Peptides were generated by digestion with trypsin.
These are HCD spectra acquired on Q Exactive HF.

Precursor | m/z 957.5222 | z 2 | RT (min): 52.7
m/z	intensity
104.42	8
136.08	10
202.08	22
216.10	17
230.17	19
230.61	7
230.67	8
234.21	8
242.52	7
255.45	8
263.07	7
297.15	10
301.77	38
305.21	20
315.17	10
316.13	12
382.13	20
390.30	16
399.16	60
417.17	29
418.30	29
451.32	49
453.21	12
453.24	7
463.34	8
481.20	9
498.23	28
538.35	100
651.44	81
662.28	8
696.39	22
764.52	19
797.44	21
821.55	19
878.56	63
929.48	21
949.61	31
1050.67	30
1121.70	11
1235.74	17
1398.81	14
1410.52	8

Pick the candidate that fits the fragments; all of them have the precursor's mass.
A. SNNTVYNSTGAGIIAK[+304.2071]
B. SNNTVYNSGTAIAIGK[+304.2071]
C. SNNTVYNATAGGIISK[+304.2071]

C. Series b and y, matched ions: 7 for A, 7 for B and 14 for C.

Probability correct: 0.99
Interpreted peaks: {"136.08": "immonium Y", "202.08": "b2", "216.10": "NT internal", "297.15": "NTV-H2O internal", "305.21": "intact tag", "315.17": "NTV internal", "316.13": "b3", "399.16": "b4-H2O", "417.17": "b4", "451.32": "y1", "498.23": "b5-H2O", "538.35": "y2", "651.44": "y3", "662.28": "b6-NH3", "764.52": "y4", "821.55": "y5", "878.56": "y6", "949.61": "y7", "1050.67": "y8", "1121.70": "y9", "1235.74": "y10", "1398.81": "y11"}